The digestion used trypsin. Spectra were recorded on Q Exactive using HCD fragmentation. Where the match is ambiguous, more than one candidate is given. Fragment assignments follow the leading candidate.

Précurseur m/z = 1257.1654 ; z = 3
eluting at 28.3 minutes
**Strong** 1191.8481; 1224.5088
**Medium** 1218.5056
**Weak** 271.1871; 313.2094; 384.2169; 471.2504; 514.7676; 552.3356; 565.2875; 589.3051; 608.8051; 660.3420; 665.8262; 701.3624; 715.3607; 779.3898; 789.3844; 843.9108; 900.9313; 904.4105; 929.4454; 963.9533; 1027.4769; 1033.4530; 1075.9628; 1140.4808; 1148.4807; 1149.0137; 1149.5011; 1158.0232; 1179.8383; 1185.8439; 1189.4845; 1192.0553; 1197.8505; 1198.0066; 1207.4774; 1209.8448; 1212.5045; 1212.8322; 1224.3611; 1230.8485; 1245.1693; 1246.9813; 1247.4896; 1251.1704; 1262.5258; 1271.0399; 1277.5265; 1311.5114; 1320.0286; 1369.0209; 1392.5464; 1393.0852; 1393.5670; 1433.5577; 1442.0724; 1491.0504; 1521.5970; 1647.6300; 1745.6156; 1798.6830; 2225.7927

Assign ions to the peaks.
  589.3051 y6
  660.3420 y7 +A
  789.3844 y8 +E
  904.4105 y9 +D
  1033.4530 y10 +E
  1148.4807 y11 +D
  1277.5265 y12 +E
  1392.5464 y13 +D
  1521.5970 y14 +E
  1745.6156 y16 +GS(ph)
  313.2094 b2 +RR
  552.3356 b5 +PAA
  384.2169 b8++ +SGA
  471.2504 b10++ +SS
  514.7676 b11++ +S
  565.2875 b12++ +T
  608.8051 b13++ +S
  665.8262 b14++ +N
  715.3607 b15++ +V
  779.3898 b16++ +Q
  843.9108 b17++ +E
  900.9313 b18++ +N
  929.4454 b19++ +G
  1246.9813 b24++
  1311.5114 b25++ +E
  1369.0209 b26++ +D
  1491.0504 b28++ +ED
  1647.6300 y16-H3PO4
  1798.6830 y35-NH3++
  963.9533 b20-H3PO4++
  1075.9628 b22-H3PO4++
  1140.4808 b23-H3PO4++
  1198.0066 b24-H3PO4++
  1262.5258 b25-H3PO4++
  1320.0286 b26-H3PO4++
  1442.0724 b28-H3PO4++
  1224.5088 precursor-H3PO4+++
  1251.1704 precursor-H2O+++
  1247.4896 b24++ 13C

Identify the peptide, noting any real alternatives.
RRPAASGASSSTSNVQENGS(ph)GS(ph)EDEDEDEAGGTQAR
Certainty: confident, 99%

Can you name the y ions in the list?
y6, y7, y8, y9, y10, y11, y12, y13, y14 and y16.

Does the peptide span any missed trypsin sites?
1 missed: after R1.